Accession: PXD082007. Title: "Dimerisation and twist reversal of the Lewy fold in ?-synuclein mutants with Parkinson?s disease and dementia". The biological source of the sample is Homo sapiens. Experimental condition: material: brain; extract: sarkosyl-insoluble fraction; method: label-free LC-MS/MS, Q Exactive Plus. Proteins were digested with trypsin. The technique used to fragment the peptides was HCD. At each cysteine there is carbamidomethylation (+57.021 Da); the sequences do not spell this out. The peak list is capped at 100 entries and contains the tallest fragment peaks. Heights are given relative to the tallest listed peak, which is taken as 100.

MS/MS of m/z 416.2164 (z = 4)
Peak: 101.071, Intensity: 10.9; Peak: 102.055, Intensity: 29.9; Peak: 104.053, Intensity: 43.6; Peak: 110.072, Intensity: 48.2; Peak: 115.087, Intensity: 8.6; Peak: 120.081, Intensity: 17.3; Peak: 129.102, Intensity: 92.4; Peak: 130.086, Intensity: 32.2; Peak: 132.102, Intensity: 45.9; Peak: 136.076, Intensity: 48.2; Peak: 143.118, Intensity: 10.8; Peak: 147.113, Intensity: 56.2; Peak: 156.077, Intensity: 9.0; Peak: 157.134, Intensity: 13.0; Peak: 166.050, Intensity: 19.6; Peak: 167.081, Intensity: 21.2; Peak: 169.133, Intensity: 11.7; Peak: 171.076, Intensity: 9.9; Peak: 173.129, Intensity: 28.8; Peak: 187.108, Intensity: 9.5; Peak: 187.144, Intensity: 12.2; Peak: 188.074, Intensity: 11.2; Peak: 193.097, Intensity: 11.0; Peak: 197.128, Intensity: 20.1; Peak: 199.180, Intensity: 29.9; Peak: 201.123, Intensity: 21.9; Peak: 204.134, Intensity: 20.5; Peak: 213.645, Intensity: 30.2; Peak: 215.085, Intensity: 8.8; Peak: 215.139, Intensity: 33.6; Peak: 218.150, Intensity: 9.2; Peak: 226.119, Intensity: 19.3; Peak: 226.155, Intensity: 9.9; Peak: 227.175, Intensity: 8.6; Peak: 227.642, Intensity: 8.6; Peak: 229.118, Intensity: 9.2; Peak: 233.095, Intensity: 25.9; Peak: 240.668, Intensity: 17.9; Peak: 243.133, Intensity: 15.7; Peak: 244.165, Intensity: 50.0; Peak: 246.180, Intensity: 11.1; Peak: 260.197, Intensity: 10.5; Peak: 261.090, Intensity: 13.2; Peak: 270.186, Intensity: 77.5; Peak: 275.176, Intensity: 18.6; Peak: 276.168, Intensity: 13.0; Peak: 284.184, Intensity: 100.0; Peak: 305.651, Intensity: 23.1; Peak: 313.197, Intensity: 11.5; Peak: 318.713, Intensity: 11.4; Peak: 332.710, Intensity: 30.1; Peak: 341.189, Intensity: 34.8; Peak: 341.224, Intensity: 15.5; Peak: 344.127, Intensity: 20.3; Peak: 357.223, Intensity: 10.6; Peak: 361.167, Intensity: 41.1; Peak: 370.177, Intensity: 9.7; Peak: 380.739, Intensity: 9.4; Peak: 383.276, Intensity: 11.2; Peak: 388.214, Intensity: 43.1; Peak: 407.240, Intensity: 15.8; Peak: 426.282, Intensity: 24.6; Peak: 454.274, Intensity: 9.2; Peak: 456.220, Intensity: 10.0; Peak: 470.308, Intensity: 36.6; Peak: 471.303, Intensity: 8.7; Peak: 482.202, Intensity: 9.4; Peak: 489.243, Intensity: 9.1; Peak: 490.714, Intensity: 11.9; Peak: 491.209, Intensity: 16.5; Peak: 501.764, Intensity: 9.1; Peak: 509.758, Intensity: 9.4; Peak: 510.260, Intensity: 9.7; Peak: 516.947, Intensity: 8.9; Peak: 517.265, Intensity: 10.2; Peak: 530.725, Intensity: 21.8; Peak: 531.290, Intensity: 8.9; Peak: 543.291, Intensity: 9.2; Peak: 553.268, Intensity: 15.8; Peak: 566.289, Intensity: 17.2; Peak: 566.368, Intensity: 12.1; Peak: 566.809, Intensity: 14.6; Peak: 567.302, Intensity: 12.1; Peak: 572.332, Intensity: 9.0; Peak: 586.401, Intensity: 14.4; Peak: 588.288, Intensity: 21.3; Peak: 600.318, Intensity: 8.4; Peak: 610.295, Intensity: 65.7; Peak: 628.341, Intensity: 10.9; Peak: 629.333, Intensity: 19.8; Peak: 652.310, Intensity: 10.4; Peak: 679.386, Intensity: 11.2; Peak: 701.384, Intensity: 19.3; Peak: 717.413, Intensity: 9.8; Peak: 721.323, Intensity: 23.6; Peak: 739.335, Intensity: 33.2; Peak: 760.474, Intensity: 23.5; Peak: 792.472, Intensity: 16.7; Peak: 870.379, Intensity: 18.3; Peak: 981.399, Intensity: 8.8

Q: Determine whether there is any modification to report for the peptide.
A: No, there is none to report.

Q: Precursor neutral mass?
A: 1660.836 Da, obtained as 4 × (m/z − 1.00728).

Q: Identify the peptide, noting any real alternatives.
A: LLRSPPQMEGPDHGK
Reliability: 99%

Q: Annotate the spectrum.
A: Imm-Q (101.071), Imm-E (102.055), Imm-M (104.053), Imm-H (110.072), y_1-H2O (129.102), y_1-NH3 (130.086), y_1 (147.113), y_2-NH3 (187.108), a_2 (199.180), y_2 (204.134), b_2 (227.175), b_5-H2O^2+ (275.176), b_5^2+ (284.184), y_6^2+ (305.651), b_6^2+ (332.710), y_3 (341.189), int LRS (357.223), y_7-H2O^2+ (361.167), b_3 (383.276), int LRSP (454.274), y_4 (456.220), b_4 (470.308), y_9-H2O^2+ (490.714), y_9-NH3^2+ (491.209), y_5 (553.268), y_6 (610.295), y_7-H2O (721.323), y_7 (739.335), b_7 (792.472), y_8 (870.379), y_9-NH3 (981.399)

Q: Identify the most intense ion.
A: Peak at m/z 284.184, assigned b_5^2+: the first 5 residues (LLRSP), charge 2+.

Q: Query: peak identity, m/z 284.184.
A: m/z 284.184 is assigned as b_5^2+, that is, the first 5 residues (LLRSP), charge 2+.

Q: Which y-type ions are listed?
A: y1, y2, y3, y4, y5, y6, y7 and y8.

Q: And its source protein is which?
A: Nicotinamide/nicotinic acid mononucleotide adenylyltransferase 3 (NMNAT3, Q96T66), residues 104 to 118.